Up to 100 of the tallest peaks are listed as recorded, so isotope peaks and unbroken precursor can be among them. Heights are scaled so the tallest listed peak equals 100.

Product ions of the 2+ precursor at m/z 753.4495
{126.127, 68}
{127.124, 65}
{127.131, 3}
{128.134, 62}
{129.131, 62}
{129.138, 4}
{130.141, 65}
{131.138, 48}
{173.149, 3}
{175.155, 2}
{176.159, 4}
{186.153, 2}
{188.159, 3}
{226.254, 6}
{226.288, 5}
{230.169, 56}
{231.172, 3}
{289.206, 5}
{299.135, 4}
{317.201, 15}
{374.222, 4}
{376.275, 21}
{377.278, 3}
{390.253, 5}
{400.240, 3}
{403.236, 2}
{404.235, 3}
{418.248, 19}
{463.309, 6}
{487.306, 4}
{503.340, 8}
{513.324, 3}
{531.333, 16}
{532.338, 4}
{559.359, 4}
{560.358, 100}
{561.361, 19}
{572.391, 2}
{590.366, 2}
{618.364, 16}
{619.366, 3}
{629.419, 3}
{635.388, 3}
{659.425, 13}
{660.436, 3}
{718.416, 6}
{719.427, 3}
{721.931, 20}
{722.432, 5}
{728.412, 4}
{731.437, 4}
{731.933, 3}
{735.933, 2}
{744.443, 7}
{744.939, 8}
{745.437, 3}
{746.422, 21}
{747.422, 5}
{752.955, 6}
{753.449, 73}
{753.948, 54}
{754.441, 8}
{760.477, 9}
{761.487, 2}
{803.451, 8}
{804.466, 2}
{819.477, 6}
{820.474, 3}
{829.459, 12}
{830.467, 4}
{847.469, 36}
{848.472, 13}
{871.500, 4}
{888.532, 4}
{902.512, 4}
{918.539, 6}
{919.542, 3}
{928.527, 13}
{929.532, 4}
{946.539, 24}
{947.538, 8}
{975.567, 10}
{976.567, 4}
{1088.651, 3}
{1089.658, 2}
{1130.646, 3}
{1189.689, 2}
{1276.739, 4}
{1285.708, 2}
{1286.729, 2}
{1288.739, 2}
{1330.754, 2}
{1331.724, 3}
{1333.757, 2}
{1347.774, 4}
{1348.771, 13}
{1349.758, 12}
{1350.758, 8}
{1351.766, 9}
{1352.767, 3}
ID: (+229.16)-STLSQTVPSK(+229.16)
Posterior probability: 0.99
Theoretical neutral mass: 1504.8867 Da | Bond coverage: 9 of 9 | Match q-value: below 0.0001 | Source protein: Anillin (ANLN, Q9NQW6) | Stretches of unproven order: none
Peak identities:
- 560.358: y(3)
- 753.449: precursor^2
- 126.127: tag reporter
- 127.124: tag reporter
- 130.141: tag reporter
- 129.131: tag reporter
- 128.134: tag reporter
- 230.169: whole tag
- 753.948: precursor^2 13C
- 131.138: tag reporter
- 847.469: b(6)
- 946.539: b(7)
- 376.275: y(1)
- 746.422: b(5)
- 418.248: b(2)
- 561.361: y(3) 13C
- 618.364: b(4)
- 531.333: b(3)
- 317.201: b(1)
- 928.527: b(7)-H2O
- 659.425: y(4)
- 848.472: b(6) 13C
- 829.459: b(6)-H2O
- 975.567: y(7)
- 760.477: y(5)
- 947.538: b(7) 13C
- 744.939: precursor-NH3^2
- 503.340: a(3)
- 744.443: precursor-H2O^2
- 819.477: a(6)
- 918.539: a(7)
- 463.309: y(2)
- 289.206: a(1)
- 747.422: b(5) 13C
- 390.253: a(2)
- 929.532: b(7)-H2O 13C
- 830.467: b(6)-H2O 13C
- 888.532: y(6)
- 129.138: tag reporter
- 532.338: b(3) 13C
- 871.500: y(6)-NH3
- 728.412: b(5)-H2O
- 976.567: y(7) 13C
- 745.437: precursor-NH3^2 13C
- 513.324: b(3)-H2O
- 231.172: whole tag 13C
- 1088.651: y(8)
- 377.278: y(1) 13C
- 619.366: b(4) 13C
- 127.131: tag reporter
- 919.542: a(7) 13C
- 820.474: a(6) 13C
- 400.240: b(2)-H2O
- 590.366: a(4)
- 761.487: y(5) 13C
- 1189.689: y(9)
- 1089.658: y(8) 13C

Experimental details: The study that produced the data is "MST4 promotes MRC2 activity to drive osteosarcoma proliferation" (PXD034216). The specimen is from Homo sapiens. Recorded for this sample: strain: SaOS-2; material: osteosarcoma cells; tmt mix: MST4 overexpression and empty vector control, three replicates each. The proteins had been digested by trypsin. Measured on Orbitrap Fusion (HCD).